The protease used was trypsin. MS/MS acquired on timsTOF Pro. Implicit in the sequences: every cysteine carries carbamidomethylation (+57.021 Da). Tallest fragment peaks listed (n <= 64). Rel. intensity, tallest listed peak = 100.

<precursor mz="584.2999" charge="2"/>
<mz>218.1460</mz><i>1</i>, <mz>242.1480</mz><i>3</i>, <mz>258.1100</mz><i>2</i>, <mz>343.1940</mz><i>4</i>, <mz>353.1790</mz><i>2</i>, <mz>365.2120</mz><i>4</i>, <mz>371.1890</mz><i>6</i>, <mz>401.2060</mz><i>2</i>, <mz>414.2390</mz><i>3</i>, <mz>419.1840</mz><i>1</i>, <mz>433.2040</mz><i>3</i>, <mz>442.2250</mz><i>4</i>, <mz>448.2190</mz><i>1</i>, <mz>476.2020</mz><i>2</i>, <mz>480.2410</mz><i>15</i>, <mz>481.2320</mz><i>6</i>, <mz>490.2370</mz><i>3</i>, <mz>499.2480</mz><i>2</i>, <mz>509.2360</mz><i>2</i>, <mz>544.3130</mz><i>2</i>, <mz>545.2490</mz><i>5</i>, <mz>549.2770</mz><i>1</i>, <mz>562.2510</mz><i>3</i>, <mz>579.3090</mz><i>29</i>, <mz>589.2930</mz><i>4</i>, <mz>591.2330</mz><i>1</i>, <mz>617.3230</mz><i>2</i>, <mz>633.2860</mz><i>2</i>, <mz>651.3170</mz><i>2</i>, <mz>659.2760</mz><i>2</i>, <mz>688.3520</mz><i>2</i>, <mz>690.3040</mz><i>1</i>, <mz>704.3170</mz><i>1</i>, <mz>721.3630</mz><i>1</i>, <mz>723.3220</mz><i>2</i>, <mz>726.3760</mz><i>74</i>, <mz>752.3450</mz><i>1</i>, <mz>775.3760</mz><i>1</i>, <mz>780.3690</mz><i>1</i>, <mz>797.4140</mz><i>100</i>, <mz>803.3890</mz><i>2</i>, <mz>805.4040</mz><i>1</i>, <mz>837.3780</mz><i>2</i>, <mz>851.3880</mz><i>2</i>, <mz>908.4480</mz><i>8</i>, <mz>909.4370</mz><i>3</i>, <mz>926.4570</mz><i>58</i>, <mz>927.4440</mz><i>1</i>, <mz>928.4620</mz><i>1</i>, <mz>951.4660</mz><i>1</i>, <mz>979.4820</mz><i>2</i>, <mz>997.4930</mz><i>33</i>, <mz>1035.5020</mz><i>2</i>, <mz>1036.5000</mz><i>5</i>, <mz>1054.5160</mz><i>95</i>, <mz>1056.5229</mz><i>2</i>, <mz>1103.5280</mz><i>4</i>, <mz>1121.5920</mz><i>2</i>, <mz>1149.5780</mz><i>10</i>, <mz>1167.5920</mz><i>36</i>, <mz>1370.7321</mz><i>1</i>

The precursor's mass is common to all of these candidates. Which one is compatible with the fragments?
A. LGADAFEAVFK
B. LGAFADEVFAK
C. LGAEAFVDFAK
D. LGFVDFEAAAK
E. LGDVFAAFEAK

Result: C, LGAEAFVDFAK. Tally of matched b and y ions: 7 for A, 9 for B, 15 for C, 4 for D and 4 for E.

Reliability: 99%
Matched peaks:
y7 797.4140
y10 1054.5160
y6 726.3760
y8 926.4570
parent 1167.5920
y9 997.4930
y5 579.3090
y4 480.2410
y8-H2O 908.4480
b4 371.1890
y10-H2O 1036.5000
b6 589.2930
y3 365.2120
b5 442.2250
a4 343.1940
y8-NH3 909.4370
y9-H2O++ 490.2370
internal AFVD 433.2040
b3 242.1480
b7 688.3520
b4-H2O 353.1790
y9-H2O 979.4820
y9++ 499.2480
internal FVDF 509.2360
b8 803.3890
y2 218.1460